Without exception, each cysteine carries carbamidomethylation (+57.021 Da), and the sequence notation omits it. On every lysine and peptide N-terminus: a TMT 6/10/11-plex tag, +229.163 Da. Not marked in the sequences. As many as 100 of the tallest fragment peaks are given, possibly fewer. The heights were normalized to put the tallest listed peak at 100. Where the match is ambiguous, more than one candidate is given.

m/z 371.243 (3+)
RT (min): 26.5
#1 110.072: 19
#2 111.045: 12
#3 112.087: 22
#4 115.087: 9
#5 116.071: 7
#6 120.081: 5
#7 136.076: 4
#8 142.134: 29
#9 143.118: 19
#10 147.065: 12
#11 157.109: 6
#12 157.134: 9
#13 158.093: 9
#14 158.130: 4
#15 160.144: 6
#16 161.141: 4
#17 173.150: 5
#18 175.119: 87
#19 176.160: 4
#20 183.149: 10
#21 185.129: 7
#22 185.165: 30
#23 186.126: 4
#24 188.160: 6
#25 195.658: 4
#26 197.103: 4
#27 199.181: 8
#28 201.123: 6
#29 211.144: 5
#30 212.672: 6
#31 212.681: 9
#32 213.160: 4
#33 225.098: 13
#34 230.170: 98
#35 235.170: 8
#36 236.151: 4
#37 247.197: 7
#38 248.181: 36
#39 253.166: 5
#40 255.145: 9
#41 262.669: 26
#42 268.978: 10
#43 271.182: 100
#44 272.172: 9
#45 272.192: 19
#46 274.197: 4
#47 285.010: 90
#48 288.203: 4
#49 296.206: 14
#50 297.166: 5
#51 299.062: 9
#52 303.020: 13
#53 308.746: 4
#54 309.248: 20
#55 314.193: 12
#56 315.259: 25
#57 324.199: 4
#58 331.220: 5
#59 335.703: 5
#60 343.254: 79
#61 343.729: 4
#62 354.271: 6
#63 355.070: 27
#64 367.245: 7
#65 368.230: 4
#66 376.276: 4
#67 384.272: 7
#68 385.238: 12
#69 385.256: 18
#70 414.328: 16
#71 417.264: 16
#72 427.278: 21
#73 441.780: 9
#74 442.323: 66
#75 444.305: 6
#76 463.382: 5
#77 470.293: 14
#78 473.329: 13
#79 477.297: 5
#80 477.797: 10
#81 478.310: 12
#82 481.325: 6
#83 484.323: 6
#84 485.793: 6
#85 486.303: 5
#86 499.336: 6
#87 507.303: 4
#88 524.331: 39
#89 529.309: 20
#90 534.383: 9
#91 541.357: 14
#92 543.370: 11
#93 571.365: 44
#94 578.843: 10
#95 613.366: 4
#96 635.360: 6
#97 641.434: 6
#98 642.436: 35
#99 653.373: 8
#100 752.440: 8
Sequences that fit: {"LVEPLRR": "firm, 99%"}
Calculated mass: 1110.7076 Da | Neutral mass: 1110.707 Da | Residues the ladder does not order: none
Annotated peaks: 112.087 immonium R-NH3; 157.109 y1-H2O; 158.093 y1-NH3; 175.119 y1; 230.170 whole tag; 262.669 y4-NH3²⁺; 271.182 y4²⁺; 314.193 y2-NH3; 315.259 a1; 331.220 y2; 335.703 y5²⁺; 343.254 b1; 367.245 internal PLR; 385.238 y6²⁺; 414.328 a2; 427.278 y3-NH3; 442.323 b2; 444.305 y3; 524.331 y4-NH3; 541.357 y4; 543.370 a3; 571.365 b3; 653.373 y5-NH3; 752.440 y6-NH3

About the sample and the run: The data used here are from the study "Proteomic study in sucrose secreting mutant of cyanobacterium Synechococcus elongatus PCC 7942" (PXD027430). Material from Synechococcus elongatus PCC 7942 = FACHB-805 was analysed. Conditions of this sample: strain: PCC 7942. Protein cleavage by trypsin. Instrument of acquisition: Q Exactive HF.